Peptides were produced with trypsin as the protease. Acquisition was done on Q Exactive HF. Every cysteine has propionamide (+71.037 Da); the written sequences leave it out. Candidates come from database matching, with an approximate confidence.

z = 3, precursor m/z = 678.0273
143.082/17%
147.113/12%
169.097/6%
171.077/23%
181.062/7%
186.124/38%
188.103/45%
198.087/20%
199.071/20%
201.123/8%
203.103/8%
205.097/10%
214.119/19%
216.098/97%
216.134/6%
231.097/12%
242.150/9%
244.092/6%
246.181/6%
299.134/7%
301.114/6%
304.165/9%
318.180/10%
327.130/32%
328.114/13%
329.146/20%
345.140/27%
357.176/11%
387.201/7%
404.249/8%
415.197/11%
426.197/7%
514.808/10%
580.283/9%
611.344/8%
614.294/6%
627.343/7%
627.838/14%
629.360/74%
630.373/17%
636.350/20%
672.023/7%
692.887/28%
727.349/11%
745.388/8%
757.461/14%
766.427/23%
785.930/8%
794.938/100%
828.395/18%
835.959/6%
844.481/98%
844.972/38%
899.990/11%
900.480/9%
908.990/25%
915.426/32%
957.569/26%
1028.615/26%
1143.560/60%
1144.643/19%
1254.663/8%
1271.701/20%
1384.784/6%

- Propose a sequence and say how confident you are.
  NTEVGFLQDALSKPQGTVK
Conf.: very strong
Also possible: none found

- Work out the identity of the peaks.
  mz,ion
147.113,y1
188.103,a2
198.087,b2-H2O
199.071,b2-NH3
201.123,internal-LS
203.103,internal-TE-CO
205.097,internal-GF
216.098,b2
216.134,internal-SK
231.097,internal-TE
242.150,internal-LQ
244.092,internal-QD
246.181,y2
304.165,internal-VGF
318.180,internal-GFL
327.130,b3-H2O
328.114,b3-NH3
345.140,b3
357.176,internal-LQD
404.249,y4
426.197,b4-H2O
514.808,y10++
611.344,y6-H2O
627.343,y12-H2O++
627.838,y12-NH3++
629.360,y6
636.350,y12++
672.023,parent-H2O+++
692.887,y13++
757.461,y7
766.427,y14++
785.930,y15-H2O++
794.938,y15++
835.959,y16-NH3++
844.481,y8
899.990,y17-H2O++
900.480,y17-NH3++
908.990,y17++
957.569,y9
1028.615,y10
1254.663,y12-NH3
1271.701,y12
1384.784,y13
Probable co-eluting peptide: NVDLSTFYQNR [z=2] - b2 214.119, b3 329.146, y4 580.283, y5 727.349, y6 828.395, y7 915.426